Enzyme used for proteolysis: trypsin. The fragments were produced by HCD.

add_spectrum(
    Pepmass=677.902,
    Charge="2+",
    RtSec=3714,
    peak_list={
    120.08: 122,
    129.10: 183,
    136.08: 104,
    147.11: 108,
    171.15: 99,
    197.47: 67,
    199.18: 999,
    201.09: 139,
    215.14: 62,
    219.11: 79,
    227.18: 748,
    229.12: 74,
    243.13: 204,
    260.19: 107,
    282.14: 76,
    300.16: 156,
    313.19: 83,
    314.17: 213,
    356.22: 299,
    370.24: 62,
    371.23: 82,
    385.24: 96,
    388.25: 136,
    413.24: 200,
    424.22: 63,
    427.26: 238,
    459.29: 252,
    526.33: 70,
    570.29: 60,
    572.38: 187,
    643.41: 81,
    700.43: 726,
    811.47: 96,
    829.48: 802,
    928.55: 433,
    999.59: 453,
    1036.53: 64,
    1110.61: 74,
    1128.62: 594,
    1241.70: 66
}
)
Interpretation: VLALEEQLAQLK
Conf.: fairly confident, 90%
Close rivals: VLAELEQLAQLK - doubtful, 5%
Mods: none
Chemical formula: C61H107N15O19
Theoretical neutral mass: 1353.7868 Da
Intensity explained: 38%
Backbone bonds with an ion: 7 of 11
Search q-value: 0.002
Observed mass: 1353.789 Da
Order taken from the database: V1-E5
Matched peaks for the leading candidate: y1-H2O = 129.10, y1 = 147.11, y2 = 260.19, internal-QLA = 313.19, internal-ALE = 314.17, y3-H2O = 370.24, y3-NH3 = 371.23, y3 = 388.25, internal-LALE = 427.26, y4 = 459.29, b5 = 526.33, y5 = 572.38, y6 = 700.43, y7-H2O = 811.47, y7 = 829.48